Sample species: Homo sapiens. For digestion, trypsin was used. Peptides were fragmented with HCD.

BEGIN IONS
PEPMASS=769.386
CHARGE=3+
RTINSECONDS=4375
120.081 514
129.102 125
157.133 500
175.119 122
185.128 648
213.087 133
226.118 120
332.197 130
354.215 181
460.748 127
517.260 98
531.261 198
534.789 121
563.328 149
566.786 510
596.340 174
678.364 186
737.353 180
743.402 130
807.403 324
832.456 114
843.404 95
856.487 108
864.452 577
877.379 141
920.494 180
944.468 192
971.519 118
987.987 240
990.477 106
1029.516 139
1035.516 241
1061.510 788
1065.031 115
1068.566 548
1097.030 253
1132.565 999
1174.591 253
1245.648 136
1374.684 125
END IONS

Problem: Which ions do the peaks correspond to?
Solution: 175.119 -> y1 +R, 563.328 -> y4 +LM[+15.9949]K, 678.364 -> y5 +D, 807.403 -> y6 +E, 920.494 -> y7 +L, 460.748 -> y7++, 1035.516 -> y8 +D, 1132.565 -> y9 +P, 566.786 -> y9++, 1245.648 -> y10 +L, 1374.684 -> y11 +E, 864.452 -> y14++ +PQK, 944.468 -> y15++ +C[+57.0215], 987.987 -> y16++ +S, 1097.030 -> y18++ +AF, 185.128 -> b2 +IA, 332.197 -> b3 +F, 1061.510 -> b9, 531.261 -> b9++, 1174.591 -> b10 +L, 743.402 -> y6-CH4SO, 856.487 -> y7-CH4SO, 971.519 -> y8-CH4SO, 1068.566 -> y9-CH4SO, 534.789 -> y9-CH4SO++, 832.456 -> y14-CH4SO++, 1065.031 -> y18-CH4SO++, 157.133 -> a2, 213.087 -> PD internal, 226.118 -> PQ internal, 354.215 -> PQK internal, 596.340 -> PQKEL internal, 120.081 -> imm F

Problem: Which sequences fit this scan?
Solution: IAFSC[+57.0215]PQKELPDLEDLM[+15.9949]KR
Conf.: 99%

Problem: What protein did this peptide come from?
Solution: Glyoxalase domain-containing protein 4 (GLOD4, Q9HC38), residues 217 to 235.